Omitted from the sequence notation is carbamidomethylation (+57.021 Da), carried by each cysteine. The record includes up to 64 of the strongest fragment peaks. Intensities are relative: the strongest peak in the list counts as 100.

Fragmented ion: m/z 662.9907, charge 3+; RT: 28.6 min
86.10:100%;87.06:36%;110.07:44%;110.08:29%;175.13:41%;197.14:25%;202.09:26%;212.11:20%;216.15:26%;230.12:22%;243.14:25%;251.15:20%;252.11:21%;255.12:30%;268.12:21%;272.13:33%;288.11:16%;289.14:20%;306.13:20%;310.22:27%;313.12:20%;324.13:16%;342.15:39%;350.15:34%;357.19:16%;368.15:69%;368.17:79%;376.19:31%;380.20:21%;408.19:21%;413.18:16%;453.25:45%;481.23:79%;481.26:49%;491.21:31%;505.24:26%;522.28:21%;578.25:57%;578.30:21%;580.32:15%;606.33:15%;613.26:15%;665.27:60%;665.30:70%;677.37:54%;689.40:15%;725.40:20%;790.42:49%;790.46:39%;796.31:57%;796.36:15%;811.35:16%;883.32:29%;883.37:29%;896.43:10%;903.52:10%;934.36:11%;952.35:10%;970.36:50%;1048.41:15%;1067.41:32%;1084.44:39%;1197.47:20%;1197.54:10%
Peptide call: TEHLPVIINSSMSSDSNR 50%; TEHIPVIINSSMSSDSNR 50%
Neutral mass: 1985.950 Da
Peaks accounted for (first sequence): y1 +R at 175.13; y3 +SN at 376.19; y4 +D at 491.21; y5 +S at 578.25; y6 +S at 665.30; y7 +M at 796.31; y8 +S at 883.37; y9 +S at 970.36; y10 +N at 1084.44; y11 +I at 1197.54; b3 +TEH at 368.15; b4 +L at 481.23; b5 +P at 578.30; b6 +V at 677.37; b7 +I at 790.46; b8 +I at 903.52; y2-NH3 at 272.13; y6-H2O^2 at 324.13; y9-H2O at 952.35; y10-NH3 at 1067.41; b3-H2O at 350.15; a4 at 453.25; internal HL at 251.15; internal LPV at 310.22; internal EHL at 380.20; imm(H) at 110.07

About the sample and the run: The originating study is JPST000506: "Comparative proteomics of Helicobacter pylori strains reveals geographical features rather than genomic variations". Sample details: organism: Helicobacter pylori. Cleavage enzyme: trypsin.